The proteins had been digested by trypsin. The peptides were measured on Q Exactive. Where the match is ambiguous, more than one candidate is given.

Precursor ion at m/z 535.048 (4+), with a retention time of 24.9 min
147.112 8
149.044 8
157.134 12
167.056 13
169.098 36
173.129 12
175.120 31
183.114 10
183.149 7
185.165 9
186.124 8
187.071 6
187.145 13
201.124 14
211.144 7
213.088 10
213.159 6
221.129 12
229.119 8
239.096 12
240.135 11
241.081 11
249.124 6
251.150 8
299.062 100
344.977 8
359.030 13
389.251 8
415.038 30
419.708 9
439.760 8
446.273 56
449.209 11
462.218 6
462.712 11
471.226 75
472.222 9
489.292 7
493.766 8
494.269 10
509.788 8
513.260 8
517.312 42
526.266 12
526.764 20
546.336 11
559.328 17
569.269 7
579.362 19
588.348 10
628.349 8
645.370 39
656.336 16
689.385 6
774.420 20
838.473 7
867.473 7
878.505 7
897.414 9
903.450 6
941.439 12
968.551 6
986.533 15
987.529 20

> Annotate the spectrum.
ion	m/z
y1 +R	175.120
y3 +TL	389.251
y4 +G	446.273
y5 +A	517.312
y6 +A	588.348
y7 +G	645.370
y8 +E	774.420
y9 +E	903.450
b2 +HL	251.150
b8	878.505
b8^2	439.760
b9^2 +V	489.292
y3-18^2	186.124
y7-17	628.349
b11-18^2	559.328

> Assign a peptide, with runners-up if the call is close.
HLKEGTVLVGTVEEGAAGTLR
P(correct): 99%
Could also be: -

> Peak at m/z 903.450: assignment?
The identity of the m/z 903.450 peak is y9: the last 9 residues (EEGAAGTLR), charge 1+.

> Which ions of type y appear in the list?
y1, y3, y4, y5, y6, y7, y8 and y9.

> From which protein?
DUF481 domain-containing protein (NITMOv2_0200, A0A0K2G6T4), residues 80 to 100.